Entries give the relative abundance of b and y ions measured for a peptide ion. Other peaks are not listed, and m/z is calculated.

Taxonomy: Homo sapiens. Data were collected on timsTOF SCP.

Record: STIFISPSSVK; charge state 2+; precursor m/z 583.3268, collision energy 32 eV
(717.4141 | 999) y7 | (604.3301 | 843) y6 | (864.4825 | 746) y8 | (517.2980 | 483) y5 | (302.1711 | 446) b3 | (333.2133 | 330) y3 | (449.2395 | 260) b4 | (246.1812 | 236) y2
(420.2453 | 223) y4 | (977.5666 | 196) y9 | (833.4404 | 145) b8

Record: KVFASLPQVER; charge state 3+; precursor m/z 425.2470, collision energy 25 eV
(628.3413 | 999) y5 | (314.6743 | 561) y5^2 | (531.2885 | 561) y4 | (403.2299 | 413) y3 | (573.3193 | 409) y10^2 | (375.2391 | 309) b3 | (446.2762 | 281) b4 | (646.3923 | 265) b6
(533.3082 | 257) b5

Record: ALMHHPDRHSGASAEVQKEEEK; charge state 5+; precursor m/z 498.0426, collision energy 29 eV
(948.9559 | 999) y17^2 | (734.8467 | 937) b14^2 | (699.3282 | 798) b13^2 | (799.3680 | 680) b15^2 | (276.1554 | 576) y2 | (790.3941 | 576) y6 | (590.2867 | 527) b5 | (662.3356 | 479) y5
(900.4296 | 465) y16^2 | (624.3093 | 437) y11^2 | (848.9023 | 354) b16^2 | (405.1980 | 333) y3 | (889.4625 | 270) y7 | (620.2936 | 160) b11^2 | (534.2406 | 62) y4

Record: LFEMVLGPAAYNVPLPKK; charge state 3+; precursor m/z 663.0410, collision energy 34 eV
(372.2605 | 999) y3 | (275.2078 | 699) y2 | (582.3973 | 653) y5 | (684.4059 | 646) y13^2 | (958.5720 | 562) y8 | (937.5159 | 410) y17^2 | (599.3531 | 406) y11^2 | (627.8639 | 403) y12^2
(479.7896 | 380) y8^2 | (485.3446 | 372) y4 | (733.9401 | 365) y14^2 | (863.9816 | 365) y16^2 | (261.1598 | 357) b2 | (795.5087 | 304) y7 | (390.2024 | 277) b3 | (799.4604 | 262) y15^2
(790.4167 | 258) b7 | (620.3112 | 251) b5 | (681.4658 | 209) y6 | (733.3953 | 198) b6 | (1029.6091 | 186) y9 | (521.2429 | 182) b4 | (1197.6990 | 182) y11 | (1029.5438 | 171) b10
(1367.8046 | 171) y13 | (1100.6462 | 84) y10

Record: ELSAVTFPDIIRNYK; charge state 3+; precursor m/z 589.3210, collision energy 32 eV
(509.7876 | 999) y8^2 | (347.2057 | 619) y5^2 | (683.3799 | 433) y11^2 | (583.3218 | 406) y9^2 | (310.1761 | 384) y2 | (633.8457 | 372) y10^2 | (461.2613 | 338) y7^2 | (693.4042 | 319) y5
(762.4145 | 285) y13^2 | (806.4883 | 251) y6 | (1018.5680 | 251) y8 | (921.5153 | 201) y7 | (330.1660 | 179) b3 | (1165.6365 | 140) y9 | (718.8984 | 95) y12^2

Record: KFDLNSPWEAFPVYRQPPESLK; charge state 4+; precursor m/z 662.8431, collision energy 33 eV
(705.3566 | 999) b6 | (559.3036 | 687) y9^2 | (830.9383 | 677) y14^2 | (608.8379 | 655) y10^2 | (657.3643 | 650) y11^2 | (559.2693 | 596) b9^2 | (494.7480 | 548) b8^2 | (1117.5312 | 542) b9
(618.3246 | 489) b5 | (766.4170 | 473) y13^2 | (353.1819 | 467) b6^2 | (260.1969 | 430) y2 | (573.3243 | 430) y5 | (1216.6685 | 403) y10 | (802.4094 | 360) b7 | (504.2816 | 349) b4
(391.1976 | 344) b3 | (730.8984 | 344) y12^2 | (923.9780 | 317) y15^2 | (347.2289 | 306) y3 | (972.5043 | 290) y16^2 | (670.3770 | 226) y6 | (988.4887 | 113) b8

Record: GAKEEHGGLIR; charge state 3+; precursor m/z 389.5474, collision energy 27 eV
(515.3300 | 999) y5 | (326.6981 | 622) y6^2 | (455.7407 | 509) y8^2 | (458.3085 | 487) y4 | (519.7881 | 487) y9^2 | (391.2194 | 402) y7^2 | (652.3889 | 373) y6 | (440.2196 | 370) b9^2
(383.6776 | 359) b8^2 | (386.2034 | 322) b4 | (257.1608 | 289) b3 | (766.3478 | 234) b8 | (288.2030 | 227) y2 | (910.4741 | 220) y8 | (401.2871 | 209) y3 | (781.4315 | 172) y7
(515.2460 | 33) b5

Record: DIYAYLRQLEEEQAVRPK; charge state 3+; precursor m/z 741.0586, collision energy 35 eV
(879.9785 | 999) y14^2 | (414.2403 | 756) y7^2 | (626.2820 | 696) b5 | (512.2665 | 645) b8^2 | (478.7616 | 632) y8^2 | (798.4468 | 623) y13^2 | (633.3299 | 448) b10^2 | (997.0287 | 427) y16^2
(570.3722 | 393) y5 | (499.3351 | 354) y4 | (463.2187 | 341) b4 | (827.4734 | 312) y7 | (229.1183 | 307) b2 | (392.1816 | 286) b3 | (915.4971 | 286) y15^2 | (1023.5258 | 252) b8
(1265.6525 | 248) b10 | (698.4308 | 213) y6 | (956.5160 | 137) y8 | (741.9048 | 77) y12^2 | (697.8512 | 43) b11^2 | (739.3661 | 38) b6